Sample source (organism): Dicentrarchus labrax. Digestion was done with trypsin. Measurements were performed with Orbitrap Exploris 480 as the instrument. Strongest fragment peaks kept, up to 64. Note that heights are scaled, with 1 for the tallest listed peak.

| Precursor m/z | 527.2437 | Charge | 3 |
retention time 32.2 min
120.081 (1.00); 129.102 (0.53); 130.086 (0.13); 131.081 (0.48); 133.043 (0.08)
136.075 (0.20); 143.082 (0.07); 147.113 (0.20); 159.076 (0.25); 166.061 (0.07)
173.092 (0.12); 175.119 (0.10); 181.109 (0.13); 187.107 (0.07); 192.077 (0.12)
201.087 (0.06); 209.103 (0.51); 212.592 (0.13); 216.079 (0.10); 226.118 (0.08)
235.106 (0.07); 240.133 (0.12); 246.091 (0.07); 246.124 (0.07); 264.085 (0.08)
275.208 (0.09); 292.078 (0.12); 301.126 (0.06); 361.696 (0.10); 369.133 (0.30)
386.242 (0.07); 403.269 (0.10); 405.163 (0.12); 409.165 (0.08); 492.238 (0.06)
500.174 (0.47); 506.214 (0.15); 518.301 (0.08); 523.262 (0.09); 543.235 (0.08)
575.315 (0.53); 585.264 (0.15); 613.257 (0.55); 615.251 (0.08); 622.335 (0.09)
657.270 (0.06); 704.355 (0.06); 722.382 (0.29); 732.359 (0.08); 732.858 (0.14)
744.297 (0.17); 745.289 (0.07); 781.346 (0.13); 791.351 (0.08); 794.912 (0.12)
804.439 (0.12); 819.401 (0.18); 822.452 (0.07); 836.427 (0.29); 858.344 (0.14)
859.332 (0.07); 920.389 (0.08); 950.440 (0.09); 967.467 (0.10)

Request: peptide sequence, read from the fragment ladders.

From precursor m/z 527.2437 and charge 3+, the neutral mass comes to 1578.709 Da.

y series, read from the C-terminus, beginning at water plus a proton (19.018):
y1 147.113: +128.095 = K
y2 275.208: +128.095 = K
y3 403.269: +128.061 = Q
y5 575.315: +172.046 = a gap that fits D + G (order open)
y6 722.382: +147.067 = F
y7 836.427: +114.045 = N
y8 967.467: +131.040 = M
End of the y ladder to MH+: 612.25 = unidentified residues

The b ions, taken from the N-terminus, build up from a proton (1.007):
b2 209.103: +208.096 = a gap that fits A + H (order open)
b3 369.133: +160.030 = C(+57.02)
b4 500.174: +131.041 = M
b5 613.257: +113.083 = L/I
b6 744.297: +131.040 = M
b7 858.344: +114.047 = N

Putting the steps together: [208.096 Da]C(+57.02)MLMNF[172.046 Da]QKK. This is not a full sequence. L is written for L/I.

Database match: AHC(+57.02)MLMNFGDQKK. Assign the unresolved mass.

Gap 208.096 -> AH (208.096)
Gap 172.046 -> GD (172.048)
The peptide's calculated mass is 1578.711 Da.

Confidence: 0.99
Explained peaks: Imm-F (120.081); y1-H2O (129.102); y1-NH3 (130.086); Imm-C(cam) (133.043); y1 (147.113); a2 (181.109); b2 (209.103); int. MN (246.091); int. C(+57.02)M-CO (264.085); y2 (275.208); int. C(+57.02)M (292.078); y6++ (361.696); b3 (369.133); y3-NH3 (386.242); y3 (403.269); int. C(+57.02)ML (405.163); b4 (500.174); y5 (575.315); a5 (585.264); b5 (613.257); y6 (722.382); b6 (744.297); y7-NH3 (819.401); y7 (836.427); b7 (858.344); y8-NH3 (950.440); y8 (967.467)